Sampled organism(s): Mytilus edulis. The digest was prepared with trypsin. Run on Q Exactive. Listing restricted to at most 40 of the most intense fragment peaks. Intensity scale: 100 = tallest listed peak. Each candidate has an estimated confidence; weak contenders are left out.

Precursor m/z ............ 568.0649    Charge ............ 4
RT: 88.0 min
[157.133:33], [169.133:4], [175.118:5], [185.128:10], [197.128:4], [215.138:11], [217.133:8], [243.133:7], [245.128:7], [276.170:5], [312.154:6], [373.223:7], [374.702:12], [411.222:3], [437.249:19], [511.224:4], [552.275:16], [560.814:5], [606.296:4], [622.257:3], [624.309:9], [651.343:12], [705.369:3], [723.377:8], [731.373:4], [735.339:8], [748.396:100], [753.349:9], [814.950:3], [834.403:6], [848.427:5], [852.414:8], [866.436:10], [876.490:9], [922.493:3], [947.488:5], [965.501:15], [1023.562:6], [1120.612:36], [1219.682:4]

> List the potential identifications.
AILESQGHTLVPFKPVDVYR
Certainty: very strong, 99%
Could also be: none

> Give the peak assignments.
157.133 [a2], 169.133 [VP-CO internal], 175.118 [y1], 185.128 [b2], 197.128 [VP internal], 215.138 [TL internal], 217.133 [PF-CO internal], 243.133 [LE internal], 245.128 [PF internal], 276.170 [FK internal], 312.154 [PVD internal], 373.223 [PFK internal], 374.702 [y6²⁺], 411.222 [PVDV internal], 437.249 [y3], 552.275 [y4], 560.814 [y9²⁺], 651.343 [y5], 731.373 [y6-NH3], 748.396 [y6], 876.490 [y7], 1023.562 [y8], 1120.612 [y9], 1219.682 [y10]

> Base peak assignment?
Peak at m/z 748.396, assigned y6: the last 6 residues (PVDVYR), charge 1+.

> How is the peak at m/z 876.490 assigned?
m/z 876.490, ion y7, the last 7 residues (KPVDVYR), charge 1+.